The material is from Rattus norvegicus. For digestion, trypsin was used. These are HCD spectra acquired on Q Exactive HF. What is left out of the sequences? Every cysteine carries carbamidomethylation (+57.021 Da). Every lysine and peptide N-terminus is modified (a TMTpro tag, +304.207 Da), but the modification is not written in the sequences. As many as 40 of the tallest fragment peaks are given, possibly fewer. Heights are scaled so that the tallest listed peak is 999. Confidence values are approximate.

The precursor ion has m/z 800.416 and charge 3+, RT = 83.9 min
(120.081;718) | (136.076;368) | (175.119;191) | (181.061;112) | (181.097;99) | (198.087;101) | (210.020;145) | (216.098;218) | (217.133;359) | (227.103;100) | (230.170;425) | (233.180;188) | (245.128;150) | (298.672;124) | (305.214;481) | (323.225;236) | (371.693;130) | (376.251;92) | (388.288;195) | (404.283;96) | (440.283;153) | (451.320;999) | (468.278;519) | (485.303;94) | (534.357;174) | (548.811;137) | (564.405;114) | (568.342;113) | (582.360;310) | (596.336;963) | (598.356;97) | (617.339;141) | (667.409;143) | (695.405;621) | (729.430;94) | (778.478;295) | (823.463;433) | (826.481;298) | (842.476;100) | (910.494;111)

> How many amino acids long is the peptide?
The peptide has 14 residues.

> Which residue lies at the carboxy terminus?
The residue is lysine (K).

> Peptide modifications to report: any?
The answer is yes: oxidation on M13.

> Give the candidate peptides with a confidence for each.
YQVQSQENFEPFM(+15.99)K (fairly confident, 90%)

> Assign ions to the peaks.
y1 at 451.320 | y2 at 598.356 | y4 at 842.476 | b1 at 468.278 | b2 at 596.336 | b3 at 695.405 | b4 at 823.463 | b5 at 910.494 | y2-CH4SO at 534.357 | y4-CH4SO at 778.478 | a1 at 440.283 | a2 at 568.342 | a3 at 667.409 | internal QS-H2O at 198.087 | internal QS at 216.098 | internal PF-CO at 217.133 | internal EP at 227.103 | internal PF at 245.128 | imm(F) at 120.081 | imm(Y) at 136.076 | cleaved tag at 305.214

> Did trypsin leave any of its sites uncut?
There are none.

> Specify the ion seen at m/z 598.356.
The ion observed at m/z 598.356 is y2. It represents the last 2 residues (MK), charge 1+.

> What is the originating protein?
Fatty acid-binding protein, liver (Fabp1, P02692), residues 7 to 20.

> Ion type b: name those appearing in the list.
b1, b2, b3, b4 and b5.